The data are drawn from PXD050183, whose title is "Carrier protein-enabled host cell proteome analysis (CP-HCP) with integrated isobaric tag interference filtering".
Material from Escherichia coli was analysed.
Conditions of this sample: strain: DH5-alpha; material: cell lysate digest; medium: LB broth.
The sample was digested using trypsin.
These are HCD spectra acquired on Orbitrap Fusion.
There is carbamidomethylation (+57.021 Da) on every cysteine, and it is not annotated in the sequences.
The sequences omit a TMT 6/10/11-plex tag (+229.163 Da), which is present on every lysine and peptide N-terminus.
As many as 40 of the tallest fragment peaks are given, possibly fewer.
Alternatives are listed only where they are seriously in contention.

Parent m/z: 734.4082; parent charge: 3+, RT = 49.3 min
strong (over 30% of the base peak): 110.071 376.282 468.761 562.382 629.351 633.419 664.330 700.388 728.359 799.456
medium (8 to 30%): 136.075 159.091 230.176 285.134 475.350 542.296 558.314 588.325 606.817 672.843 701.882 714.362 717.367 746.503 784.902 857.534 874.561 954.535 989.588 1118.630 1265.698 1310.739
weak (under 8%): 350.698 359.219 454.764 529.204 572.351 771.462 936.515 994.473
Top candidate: EAGAAAVHFEDQLASVK
Conf.: 0.99
Calculated monoisotopic mass: 2200.1894 Da
Precursor error: +6.1 ppm
Share of listed intensity explained: 84%
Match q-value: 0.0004
Source protein: Isocitrate lyase (aceA, P0A9G6)
Protein positions: 177-193
Measured neutral mass: 2200.203 Da
Termini: one end was not made by the enzyme
Stretches of unproven order: A2-A4
Assigned peaks:
110.071 → imm(H)
285.134 → internal HF
359.219 → b1
376.282 → y1
468.761 → b8++
475.350 → y2
529.204 → internal HFED
542.296 → b9++
558.314 → b4
562.382 → y3
606.817 → b10++
629.351 → b5
633.419 → y4
664.330 → b11++
700.388 → b6
701.882 → y10++
728.359 → b12++
746.503 → y5
771.462 → a7
784.902 → b13++
799.456 → b7
857.534 → y6-NH3
874.561 → y6
936.515 → b8
989.588 → y7
1118.630 → y8
1265.698 → y9